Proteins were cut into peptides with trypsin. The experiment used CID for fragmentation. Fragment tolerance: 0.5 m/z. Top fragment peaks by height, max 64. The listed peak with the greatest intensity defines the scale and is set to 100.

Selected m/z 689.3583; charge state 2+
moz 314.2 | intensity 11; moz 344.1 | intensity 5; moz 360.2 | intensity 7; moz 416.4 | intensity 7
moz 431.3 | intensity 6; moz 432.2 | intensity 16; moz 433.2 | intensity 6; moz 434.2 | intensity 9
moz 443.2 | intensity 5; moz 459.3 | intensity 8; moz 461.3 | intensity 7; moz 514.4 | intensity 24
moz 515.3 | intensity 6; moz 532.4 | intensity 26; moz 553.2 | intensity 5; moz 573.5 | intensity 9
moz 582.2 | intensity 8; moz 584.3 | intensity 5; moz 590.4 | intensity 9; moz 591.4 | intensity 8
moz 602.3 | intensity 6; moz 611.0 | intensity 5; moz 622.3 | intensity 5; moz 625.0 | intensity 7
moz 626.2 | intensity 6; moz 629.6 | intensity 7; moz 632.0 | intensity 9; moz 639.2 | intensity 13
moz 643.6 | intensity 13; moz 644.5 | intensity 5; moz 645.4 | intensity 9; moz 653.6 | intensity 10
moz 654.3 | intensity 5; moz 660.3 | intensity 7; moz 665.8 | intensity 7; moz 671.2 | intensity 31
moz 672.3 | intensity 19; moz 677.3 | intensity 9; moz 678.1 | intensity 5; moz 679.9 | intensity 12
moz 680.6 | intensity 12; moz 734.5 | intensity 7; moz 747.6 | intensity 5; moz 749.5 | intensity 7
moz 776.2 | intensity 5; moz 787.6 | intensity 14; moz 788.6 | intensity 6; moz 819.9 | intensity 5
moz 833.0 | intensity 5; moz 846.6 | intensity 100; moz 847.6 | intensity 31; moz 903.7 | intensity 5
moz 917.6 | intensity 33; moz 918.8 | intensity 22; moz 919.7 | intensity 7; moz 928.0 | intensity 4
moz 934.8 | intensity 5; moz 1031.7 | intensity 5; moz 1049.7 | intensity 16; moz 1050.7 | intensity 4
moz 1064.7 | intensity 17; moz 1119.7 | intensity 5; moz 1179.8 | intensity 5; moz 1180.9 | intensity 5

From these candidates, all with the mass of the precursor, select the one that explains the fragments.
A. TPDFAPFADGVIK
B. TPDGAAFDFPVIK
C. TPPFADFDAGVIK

Selected: A, TPDFAPFADGVIK. Matches among the b and y ions: 15 for A, 9 for B and 11 for C.

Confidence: very high, 99%
Ions assigned: b3 314.2; y4 416.4; b4-18 443.2; y9^2 459.3; b4 461.3; y5-17 or b5-18 514.4; b5 532.4; y11^2 590.4; y12^2 639.2; prec-18^2 680.6; y7 749.5; y8 846.6; y8+i 847.6; y9 917.6; y9+i 918.8; y10 1064.7; y11 1179.8; y11+i 1180.9